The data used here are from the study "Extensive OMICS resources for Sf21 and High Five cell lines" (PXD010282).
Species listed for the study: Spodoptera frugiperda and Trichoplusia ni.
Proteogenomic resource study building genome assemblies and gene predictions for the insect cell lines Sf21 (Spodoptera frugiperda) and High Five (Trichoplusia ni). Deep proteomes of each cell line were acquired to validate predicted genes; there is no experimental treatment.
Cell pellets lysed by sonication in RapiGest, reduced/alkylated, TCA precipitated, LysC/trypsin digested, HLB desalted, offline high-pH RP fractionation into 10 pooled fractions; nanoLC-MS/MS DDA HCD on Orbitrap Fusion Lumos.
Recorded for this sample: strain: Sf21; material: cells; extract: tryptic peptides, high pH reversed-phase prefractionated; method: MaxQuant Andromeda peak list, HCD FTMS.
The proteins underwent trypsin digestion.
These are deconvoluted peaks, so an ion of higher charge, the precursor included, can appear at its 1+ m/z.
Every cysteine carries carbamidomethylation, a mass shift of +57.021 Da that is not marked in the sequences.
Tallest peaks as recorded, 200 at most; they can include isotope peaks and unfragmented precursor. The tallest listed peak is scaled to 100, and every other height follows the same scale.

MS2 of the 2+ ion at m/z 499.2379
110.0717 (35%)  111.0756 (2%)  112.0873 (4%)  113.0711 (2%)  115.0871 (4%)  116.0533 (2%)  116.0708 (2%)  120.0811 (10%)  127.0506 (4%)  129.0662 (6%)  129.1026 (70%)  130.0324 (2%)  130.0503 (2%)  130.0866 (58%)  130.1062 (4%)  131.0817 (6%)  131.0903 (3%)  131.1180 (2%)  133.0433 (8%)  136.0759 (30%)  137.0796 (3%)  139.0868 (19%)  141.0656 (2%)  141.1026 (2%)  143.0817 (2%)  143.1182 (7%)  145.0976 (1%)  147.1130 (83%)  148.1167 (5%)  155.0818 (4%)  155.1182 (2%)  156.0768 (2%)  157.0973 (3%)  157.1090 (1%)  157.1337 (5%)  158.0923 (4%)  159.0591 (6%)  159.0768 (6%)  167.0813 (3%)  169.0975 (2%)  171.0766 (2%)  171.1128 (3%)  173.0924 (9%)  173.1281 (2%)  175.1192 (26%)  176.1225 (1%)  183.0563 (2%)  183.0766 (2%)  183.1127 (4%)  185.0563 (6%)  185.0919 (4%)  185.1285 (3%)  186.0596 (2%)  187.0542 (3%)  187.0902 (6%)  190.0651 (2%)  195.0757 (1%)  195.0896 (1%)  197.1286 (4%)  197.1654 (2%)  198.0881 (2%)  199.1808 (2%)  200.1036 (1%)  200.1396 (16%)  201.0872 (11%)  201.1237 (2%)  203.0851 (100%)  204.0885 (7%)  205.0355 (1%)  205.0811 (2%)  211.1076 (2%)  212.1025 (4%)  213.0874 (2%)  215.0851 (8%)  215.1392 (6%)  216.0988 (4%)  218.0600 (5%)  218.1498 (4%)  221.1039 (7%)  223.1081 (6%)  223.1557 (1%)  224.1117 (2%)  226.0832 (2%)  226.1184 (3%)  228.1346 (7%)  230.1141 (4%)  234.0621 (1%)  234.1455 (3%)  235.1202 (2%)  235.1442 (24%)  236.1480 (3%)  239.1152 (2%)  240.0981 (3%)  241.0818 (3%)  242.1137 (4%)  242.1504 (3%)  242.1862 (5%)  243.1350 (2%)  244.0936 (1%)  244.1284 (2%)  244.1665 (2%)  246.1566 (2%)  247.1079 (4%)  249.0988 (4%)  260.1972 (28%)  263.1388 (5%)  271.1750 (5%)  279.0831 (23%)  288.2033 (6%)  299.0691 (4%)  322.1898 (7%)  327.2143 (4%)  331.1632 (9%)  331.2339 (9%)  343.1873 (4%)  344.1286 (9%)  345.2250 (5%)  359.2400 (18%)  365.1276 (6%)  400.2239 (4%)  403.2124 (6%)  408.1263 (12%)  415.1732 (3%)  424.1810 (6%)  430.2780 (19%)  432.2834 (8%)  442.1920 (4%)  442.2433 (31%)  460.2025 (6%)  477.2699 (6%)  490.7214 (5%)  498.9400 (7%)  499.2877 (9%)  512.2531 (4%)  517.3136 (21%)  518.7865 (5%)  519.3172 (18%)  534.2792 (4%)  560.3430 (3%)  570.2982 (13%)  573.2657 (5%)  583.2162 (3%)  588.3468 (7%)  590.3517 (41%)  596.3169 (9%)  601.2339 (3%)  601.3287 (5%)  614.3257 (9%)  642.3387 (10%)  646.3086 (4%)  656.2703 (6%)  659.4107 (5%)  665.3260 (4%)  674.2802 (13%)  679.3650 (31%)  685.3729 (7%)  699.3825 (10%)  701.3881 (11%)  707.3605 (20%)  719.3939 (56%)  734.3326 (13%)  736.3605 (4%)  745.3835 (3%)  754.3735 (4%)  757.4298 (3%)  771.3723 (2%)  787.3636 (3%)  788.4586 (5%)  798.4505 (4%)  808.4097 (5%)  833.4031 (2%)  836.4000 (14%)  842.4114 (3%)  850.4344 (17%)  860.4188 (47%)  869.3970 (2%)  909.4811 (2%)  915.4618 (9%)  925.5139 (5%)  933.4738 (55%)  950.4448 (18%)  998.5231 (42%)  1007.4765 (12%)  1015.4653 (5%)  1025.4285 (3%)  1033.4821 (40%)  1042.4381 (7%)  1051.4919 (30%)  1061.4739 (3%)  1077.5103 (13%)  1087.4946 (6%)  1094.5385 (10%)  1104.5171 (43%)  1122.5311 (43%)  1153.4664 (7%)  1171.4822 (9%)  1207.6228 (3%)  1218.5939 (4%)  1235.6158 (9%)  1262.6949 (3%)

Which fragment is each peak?
y1 +K at 147.1130 | y2 +I at 260.1972 | y3 +A at 331.2339 | y4 +T at 432.2834 | y5 +S at 519.3172 | y6 +A at 590.3517 | y7 +E at 719.3939 | y8 +M at 850.4344 | b2 +M[Oxidation]M at 279.0831 | b3 +E at 408.1263 | y1-H2O at 129.1026 | y1-NH3 at 130.0866 | y2-H2O at 242.1862 | y7-H2O at 701.3881 | y8-NH3 at 833.4031 | b2-CH4SO at 215.0851 | b3-CH4SO at 344.1286 | b7-CH4SO at 674.2802 | b8-CH4SO at 787.3636 | precursor-NH3²⁺ at 490.7214 | int. ASTA at 331.1632 | y1-NH3 iso1 at 131.0903 | y1 iso1 at 148.1167

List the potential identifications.
M[Oxidation]MEASTAIK 98%

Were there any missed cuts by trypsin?
None present.